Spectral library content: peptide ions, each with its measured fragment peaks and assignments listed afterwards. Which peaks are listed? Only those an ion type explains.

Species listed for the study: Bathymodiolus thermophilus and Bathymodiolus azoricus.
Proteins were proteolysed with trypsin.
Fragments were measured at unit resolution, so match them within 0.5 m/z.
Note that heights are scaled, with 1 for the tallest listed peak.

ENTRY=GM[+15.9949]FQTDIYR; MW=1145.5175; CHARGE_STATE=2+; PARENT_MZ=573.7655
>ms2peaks
(188.08,0.06) = b2-NH3+
(205.22,0.09) = b2+
(338.32,0.13) = y2+
(451.45,0.10) = y3+
(472.10,0.05) = y7++
(480.30,0.11) = b4+
(545.50,0.08) = y8++
(564.52,1.00) = parent-H2O++
(566.34,0.09) = y4+
(667.43,0.25) = y5+
(668.49,0.07) = y5+ 13C
(795.46,0.16) = y6+
(796.63,0.05) = y6+ 13C
(809.49,0.05) = b7+
(942.53,0.39) = y7+
(943.57,0.14) = y7+ 13C
$$$$
Confidence in the match: 99%

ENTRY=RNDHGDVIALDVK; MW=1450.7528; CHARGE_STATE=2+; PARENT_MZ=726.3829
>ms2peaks
(246.26,0.11) = y2+
(348.30,0.04) = b6++
(361.36,0.06) = y3+
(386.29,0.24) = b3+
(397.79,0.07) = b7++
(454.26,0.09) = b8++
(474.42,0.07) = y4+
(489.89,0.28) = b9++
(523.25,0.05) = b4+
(545.32,0.07) = y5+
(594.97,0.11) = b11-H2O++
(603.96,1.00) = b11++
(653.53,0.19) = b12++
(695.37,0.23) = b6+
(696.35,0.04) = b6+ 13C
(717.61,0.64) = parent-H2O++
(757.56,0.12) = y7+
(794.53,0.08) = b7+
(907.53,0.15) = b8+
(908.48,0.06) = b8+ 13C
(978.47,0.12) = b9+
(1066.61,0.31) = y10+
(1067.57,0.14) = y10+ 13C
(1091.65,0.15) = b10+
(1092.57,0.05) = b10+ 13C
(1189.65,0.05) = b11-NH3+
(1206.61,0.52) = b11+
(1207.64,0.23) = b11+ 13C
(1305.70,0.11) = b12+
(1306.80,0.03) = b12+ 13C
$$$$
Confidence in the match: 99%

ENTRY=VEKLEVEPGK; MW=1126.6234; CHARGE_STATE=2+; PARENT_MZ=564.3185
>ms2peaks
(301.32,0.36) = y3+
(412.34,0.10) = y4-H2O+
(430.34,0.09) = y4+
(450.15,1.00) = y8++
(452.33,0.10) = b4-H2O+
(470.40,0.19) = b4+
(514.97,0.16) = y9++
(529.27,0.20) = y5+
(555.04,0.92) = parent-H2O++
(599.42,0.18) = b5+
(658.40,0.37) = y6+
(659.42,0.11) = y6+ 13C
(698.49,0.09) = b6+
(771.51,0.49) = y7+
(772.56,0.16) = y7+ 13C
(827.52,0.29) = b7+
(828.53,0.12) = b7+ 13C
(899.55,0.22) = y8+
(900.58,0.08) = y8+ 13C
$$$$
Confidence in the match: 99%